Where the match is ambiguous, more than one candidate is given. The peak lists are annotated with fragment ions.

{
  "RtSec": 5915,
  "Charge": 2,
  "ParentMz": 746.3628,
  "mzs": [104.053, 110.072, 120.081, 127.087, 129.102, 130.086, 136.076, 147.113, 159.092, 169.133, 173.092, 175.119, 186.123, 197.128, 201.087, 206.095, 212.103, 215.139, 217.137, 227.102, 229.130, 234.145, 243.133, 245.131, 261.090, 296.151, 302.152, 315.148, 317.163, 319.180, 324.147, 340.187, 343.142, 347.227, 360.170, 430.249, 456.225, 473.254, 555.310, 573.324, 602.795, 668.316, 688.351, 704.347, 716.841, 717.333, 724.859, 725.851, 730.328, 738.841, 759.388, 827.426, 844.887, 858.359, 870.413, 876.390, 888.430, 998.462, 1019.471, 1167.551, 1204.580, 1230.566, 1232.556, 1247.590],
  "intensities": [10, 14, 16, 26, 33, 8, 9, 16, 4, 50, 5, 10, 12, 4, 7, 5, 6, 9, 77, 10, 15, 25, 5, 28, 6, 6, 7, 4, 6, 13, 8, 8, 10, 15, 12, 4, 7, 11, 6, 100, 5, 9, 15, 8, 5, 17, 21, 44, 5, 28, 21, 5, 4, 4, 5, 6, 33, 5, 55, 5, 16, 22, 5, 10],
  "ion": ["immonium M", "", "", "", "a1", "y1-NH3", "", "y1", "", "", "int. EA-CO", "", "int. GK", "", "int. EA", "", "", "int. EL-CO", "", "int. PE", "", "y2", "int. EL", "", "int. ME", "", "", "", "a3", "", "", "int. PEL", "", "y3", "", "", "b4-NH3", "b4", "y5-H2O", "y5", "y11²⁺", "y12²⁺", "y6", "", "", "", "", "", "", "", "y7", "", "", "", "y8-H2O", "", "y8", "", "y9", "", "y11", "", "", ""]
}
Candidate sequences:
  [Carbamyl]-IMGKMEADPELSK, probability 98%
Calculated mass: 1490.7109 Da; Precursor error: +0.1 ppm; Bond coverage: 10 of 12; Protein match: U5 small nuclear ribonucleoprotein 200 kDa helicase (SNRNP200, O75643); Taxon: Homo sapiens; Order taken from the database: G3-K4, P9-E10

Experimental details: Source organism: Homo sapiens. The sample: strain: LoVo. Protease for the digest: trypsin. The fragmentation method was HCD.